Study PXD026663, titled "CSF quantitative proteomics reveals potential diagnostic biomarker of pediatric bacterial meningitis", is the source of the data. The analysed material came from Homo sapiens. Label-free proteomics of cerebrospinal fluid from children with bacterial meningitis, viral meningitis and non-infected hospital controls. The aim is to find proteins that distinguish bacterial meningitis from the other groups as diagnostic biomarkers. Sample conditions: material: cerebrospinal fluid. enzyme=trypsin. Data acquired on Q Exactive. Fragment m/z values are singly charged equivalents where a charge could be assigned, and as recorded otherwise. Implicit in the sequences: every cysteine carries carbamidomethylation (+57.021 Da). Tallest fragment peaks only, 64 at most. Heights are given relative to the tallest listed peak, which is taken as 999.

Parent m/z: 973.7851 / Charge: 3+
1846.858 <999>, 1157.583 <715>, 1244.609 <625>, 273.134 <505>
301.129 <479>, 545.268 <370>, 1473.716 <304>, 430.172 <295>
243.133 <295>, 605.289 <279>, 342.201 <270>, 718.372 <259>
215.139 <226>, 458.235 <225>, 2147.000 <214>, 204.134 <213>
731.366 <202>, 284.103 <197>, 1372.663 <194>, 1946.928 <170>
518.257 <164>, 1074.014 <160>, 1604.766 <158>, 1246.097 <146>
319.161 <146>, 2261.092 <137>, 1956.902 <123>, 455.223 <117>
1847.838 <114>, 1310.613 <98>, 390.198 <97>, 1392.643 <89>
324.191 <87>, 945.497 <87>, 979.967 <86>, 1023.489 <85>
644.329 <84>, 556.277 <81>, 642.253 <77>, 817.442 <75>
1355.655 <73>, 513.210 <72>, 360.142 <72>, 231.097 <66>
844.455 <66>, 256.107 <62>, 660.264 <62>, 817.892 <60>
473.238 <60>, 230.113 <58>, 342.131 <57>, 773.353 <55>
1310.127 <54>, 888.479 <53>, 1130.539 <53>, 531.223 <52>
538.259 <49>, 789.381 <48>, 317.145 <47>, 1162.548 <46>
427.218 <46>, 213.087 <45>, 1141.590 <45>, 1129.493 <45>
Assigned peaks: 1846.858 (y(19)), 273.134 (a(2)), 301.129 (b(2)), 430.172 (b(3)), 243.133 (int(EI)), 605.289 (y(7)), 718.372 (y(8)), 215.139 (int(IT)), 2147.000 (y(22)), 204.134 (y(2)), 284.103 (b(2)-NH3), 518.257 (y(6)), 1074.014 (y(22) 2+), 319.161 (y(3)), 1956.902 (y(20)-H2O), 455.223 (int(PDGGK)), 390.198 (y(4)), 1392.643 (y(14)), 1023.489 (y(21) 2+), 642.253 (b(5)-H2O), 817.442 (y(9)), 513.210 (b(4)-H2O), 360.142 (int(ETE)), 231.097 (int(ET)), 660.264 (b(5)), 817.892 (y(17) 2+), 473.238 (int(KTEN)), 342.131 (int(ETE-H2O)), 773.353 (b(6)), 888.479 (y(10)), 1130.539 (y(23) 2+), 531.223 (b(4)), 789.381 (y(16) 2+), 1162.548 (y(12)), 213.087 (int(PD))
Interpretation: NWETEITAQPDGGKTENCAVLSGAAN(+0.98)GK [99%]
Modified residues: deamidation on N26
Formula: C121H191N35O47S
Precursor error: -0.6 ppm
Intensity explained: 56%
Cleavages seen: 19 of 27
Protein match: Tetranectin (CLEC3B, P05452)
Location: 156-183
Organism: Homo sapiens
Precursor neutral mass: 2918.333 Da